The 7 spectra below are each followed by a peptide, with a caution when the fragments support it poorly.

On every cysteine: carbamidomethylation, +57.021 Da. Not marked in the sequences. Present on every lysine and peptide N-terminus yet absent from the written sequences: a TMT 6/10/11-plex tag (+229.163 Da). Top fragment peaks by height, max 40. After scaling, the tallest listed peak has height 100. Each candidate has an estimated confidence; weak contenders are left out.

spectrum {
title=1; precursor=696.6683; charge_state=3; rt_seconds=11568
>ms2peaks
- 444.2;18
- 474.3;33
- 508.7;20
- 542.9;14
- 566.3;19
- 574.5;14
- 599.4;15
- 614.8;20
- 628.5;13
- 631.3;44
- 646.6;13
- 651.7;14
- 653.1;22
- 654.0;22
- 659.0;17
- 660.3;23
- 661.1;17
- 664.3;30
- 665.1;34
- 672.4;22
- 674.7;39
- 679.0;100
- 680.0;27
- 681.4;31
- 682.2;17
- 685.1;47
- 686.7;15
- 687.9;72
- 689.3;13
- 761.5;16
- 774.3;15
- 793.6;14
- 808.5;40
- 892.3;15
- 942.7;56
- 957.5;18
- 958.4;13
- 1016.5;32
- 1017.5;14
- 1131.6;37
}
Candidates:
1. ETEGQLEDPVTGEPATW - 90%
Precursor mass error: -3.2 ppm | Explained intensity: 31% | Backbone bonds with an ion: 8 of 16 | Termini: one end was not made by the enzyme | Order taken from the database: E1-Q5, L6-E7, G12-E13, P14-T16
Fragment matches:
y4	474.3
y6	660.3
y7	761.5
y9	957.5
b5	774.3
b7	1016.5
b8	1131.6
b8^2+	566.3
b9^2+	614.8
b10^2+	664.3
b16^2+	942.7
y9 M+1	958.4
b7 M+1	1017.5

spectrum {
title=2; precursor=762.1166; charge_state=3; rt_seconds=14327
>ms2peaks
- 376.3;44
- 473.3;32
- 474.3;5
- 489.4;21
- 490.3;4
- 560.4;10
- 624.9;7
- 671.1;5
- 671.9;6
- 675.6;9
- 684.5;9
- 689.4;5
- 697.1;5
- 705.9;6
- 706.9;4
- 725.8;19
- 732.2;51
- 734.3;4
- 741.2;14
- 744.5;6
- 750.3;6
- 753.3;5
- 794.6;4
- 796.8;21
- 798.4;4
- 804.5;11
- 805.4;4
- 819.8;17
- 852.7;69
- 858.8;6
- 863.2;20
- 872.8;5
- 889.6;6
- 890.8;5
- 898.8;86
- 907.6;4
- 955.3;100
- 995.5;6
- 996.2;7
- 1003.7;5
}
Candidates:
1. GPVLVVLETETLDEAIK - 90%
Precursor mass error: -2.8 ppm | Explained intensity: 60% | Backbone bonds with an ion: 8 of 16 | Termini: one end was not made by the enzyme | Order taken from the database: G1-V6, E8-T11
Fragment matches:
y1	376.3
y2	489.4
y3	560.4
y5	804.5
b6	794.6
b7	907.6
b11^2+	684.5
b12^2+	741.2
b13^2+	798.4
b14^2+	863.2
b15^2+	898.8
b16^2+	955.3
b11-H2O^2+	675.6
b12-H2O^2+	732.2
y2 M+1	490.3
y5 M+1	805.4

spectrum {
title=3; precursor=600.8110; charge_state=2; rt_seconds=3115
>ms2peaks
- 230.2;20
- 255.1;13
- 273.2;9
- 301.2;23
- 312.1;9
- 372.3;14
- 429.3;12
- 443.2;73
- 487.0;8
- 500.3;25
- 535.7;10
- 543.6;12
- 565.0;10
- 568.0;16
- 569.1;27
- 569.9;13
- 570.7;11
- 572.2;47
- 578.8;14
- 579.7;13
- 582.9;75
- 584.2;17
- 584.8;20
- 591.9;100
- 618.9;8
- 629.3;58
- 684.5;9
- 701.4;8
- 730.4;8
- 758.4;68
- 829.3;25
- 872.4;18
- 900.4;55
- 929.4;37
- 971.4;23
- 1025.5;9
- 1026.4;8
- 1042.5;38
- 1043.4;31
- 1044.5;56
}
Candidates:
1. AAGAEEGGGPR - 99%
Precursor mass error: -1.9 ppm | Explained intensity: 57% | Backbone bonds with an ion: 8 of 10 | Termini: one end was not made by the enzyme | Order taken from the database: P10-R11
Fragment matches:
y5	443.2
y6	572.2
y7	701.4
y9	829.3
y10	900.4
b1	301.2
b2	372.3
b3	429.3
b4	500.3
b5	629.3
b6	758.4
b8	872.4
b9	929.4
y2-NH3	255.1
y3-NH3	312.1
a1	273.2
a6	730.4
prec-H2O^2+	591.9

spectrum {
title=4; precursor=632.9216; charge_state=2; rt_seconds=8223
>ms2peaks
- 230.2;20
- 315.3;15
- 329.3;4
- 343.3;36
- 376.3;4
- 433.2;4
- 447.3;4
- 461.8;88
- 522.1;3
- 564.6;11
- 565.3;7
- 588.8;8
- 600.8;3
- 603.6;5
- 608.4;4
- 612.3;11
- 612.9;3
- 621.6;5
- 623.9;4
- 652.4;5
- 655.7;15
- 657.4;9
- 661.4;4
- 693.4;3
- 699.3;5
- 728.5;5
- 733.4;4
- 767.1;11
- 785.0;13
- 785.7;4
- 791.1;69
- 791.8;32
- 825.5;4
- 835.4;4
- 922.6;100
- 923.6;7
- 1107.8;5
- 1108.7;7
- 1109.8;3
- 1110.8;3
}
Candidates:
1. IPPAPLAK - 99%
Precursor mass error: -2.7 ppm | Explained intensity: 52% | Backbone bonds with an ion: 6 of 7 | Termini: one end was not made by the enzyme | Order taken from the database: P5-L6
Fragment matches:
y1	376.3
y2	447.3
y4	657.4
y4^2+	329.3
y5	728.5
y6	825.5
y7	922.6
y7^2+	461.8
b1	343.3
b4	608.4
a1	315.3
prec-H2O^2+	623.9
y7 M+1	923.6

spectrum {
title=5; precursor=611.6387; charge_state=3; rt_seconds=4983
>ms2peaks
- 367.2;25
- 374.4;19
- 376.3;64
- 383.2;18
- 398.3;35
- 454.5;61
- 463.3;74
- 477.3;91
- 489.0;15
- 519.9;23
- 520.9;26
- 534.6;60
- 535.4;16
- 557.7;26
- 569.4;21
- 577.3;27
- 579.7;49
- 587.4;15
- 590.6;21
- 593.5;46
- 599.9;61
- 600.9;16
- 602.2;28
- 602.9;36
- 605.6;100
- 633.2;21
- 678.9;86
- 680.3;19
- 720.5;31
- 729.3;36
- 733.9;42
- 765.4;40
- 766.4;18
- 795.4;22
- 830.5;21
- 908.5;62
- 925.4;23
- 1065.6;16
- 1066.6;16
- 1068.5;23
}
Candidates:
1. HPESN[Deamidated]LCCQTK - 98%
Precursor mass error: -1.1 ppm | Explained intensity: 57% | Backbone bonds with an ion: 7 of 10 | Order taken from the database: P2-S4, C8-Q9
Fragment matches:
y1	376.3
y2	477.3
y4	765.4
y4^2+	383.2
y5	925.4
y5^2+	463.3
y6^2+	519.9
y7^2+	577.3
y10^2+	733.9
b1	367.2
b4	680.3
b5	795.4
b5^2+	398.3
b6	908.5
b7	1068.5
b7^2+	534.6
b9^2+	678.9
b10^2+	729.3
y3-H2O	587.4
b10-H2O^2+	720.5
y4 M+1	766.4

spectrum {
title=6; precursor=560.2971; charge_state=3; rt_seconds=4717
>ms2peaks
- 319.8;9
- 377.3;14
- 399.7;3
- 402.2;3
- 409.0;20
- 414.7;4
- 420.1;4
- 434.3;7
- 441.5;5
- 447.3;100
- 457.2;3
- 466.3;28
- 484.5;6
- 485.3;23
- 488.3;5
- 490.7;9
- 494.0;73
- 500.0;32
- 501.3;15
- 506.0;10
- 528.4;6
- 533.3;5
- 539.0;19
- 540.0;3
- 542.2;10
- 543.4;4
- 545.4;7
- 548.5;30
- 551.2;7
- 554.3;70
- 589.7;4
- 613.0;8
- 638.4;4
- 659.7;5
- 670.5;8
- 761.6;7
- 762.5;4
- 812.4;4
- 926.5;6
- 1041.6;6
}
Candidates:
1. ATVHDNKDGTY - 99%
Precursor mass error: -2.0 ppm | Explained intensity: 55% | Backbone bonds with an ion: 9 of 10 | Termini: one end was not made by the enzyme | Order taken from the database: A1-T2
Fragment matches:
y5	812.4
y6	926.5
y7	1041.6
y8^2+	589.7
b2	402.2
b4	638.4
b4^2+	319.8
b5^2+	377.3
b6^2+	434.3
b7^2+	613.0
b7^3+	409.0
b8^2+	670.5
b8^3+	447.3
b9^3+	466.3
b10^3+	500.0
prec-H2O^3+	554.3

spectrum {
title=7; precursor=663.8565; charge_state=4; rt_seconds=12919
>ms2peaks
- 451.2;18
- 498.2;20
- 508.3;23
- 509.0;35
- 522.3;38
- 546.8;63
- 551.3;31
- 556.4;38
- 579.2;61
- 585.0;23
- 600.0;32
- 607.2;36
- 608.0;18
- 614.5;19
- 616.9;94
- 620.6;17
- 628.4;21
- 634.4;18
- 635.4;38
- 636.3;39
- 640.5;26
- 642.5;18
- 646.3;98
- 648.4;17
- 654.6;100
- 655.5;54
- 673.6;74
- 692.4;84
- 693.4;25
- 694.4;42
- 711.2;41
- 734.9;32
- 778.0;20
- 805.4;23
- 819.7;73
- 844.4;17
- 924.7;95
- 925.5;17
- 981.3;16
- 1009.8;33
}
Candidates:
1. IANDHSLN[Deamidated]HEYLPILGLAEFR - 50%
2. IAN[Deamidated]DHSLNHEYLPILGLAEFR - 40%
Fragment matches (top candidate):
y3	451.2
y4	522.3
y5	635.4
y6	692.4
y7	805.4
y9^2+	508.3
y11^2+	646.3
b12^2+	819.7
b12^3+	546.8
b13^3+	579.2
b14^2+	924.7
b15^2+	981.3
b15^3+	654.6
b16^2+	1009.8
b16^3+	673.6
b18^3+	734.9
b19^3+	778.0
b9^2+ or b14^3+	616.9
y12^2+ or b17^3+	711.2
y6 M+1	693.4

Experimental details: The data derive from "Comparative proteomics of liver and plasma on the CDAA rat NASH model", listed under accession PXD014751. Biological source: Rattus norvegicus. Sample conditions: strain: Han Wistar (RjHan:WI); time: 12 weeks on diet; diet: CDAA and CSAA animals mixed in one TMT plex. Cleaved with trypsin. The measurements used Orbitrap Fusion Lumos as the mass spectrometer and CID for fragmentation. Fragment masses are of low resolution, good to about 0.5 m/z.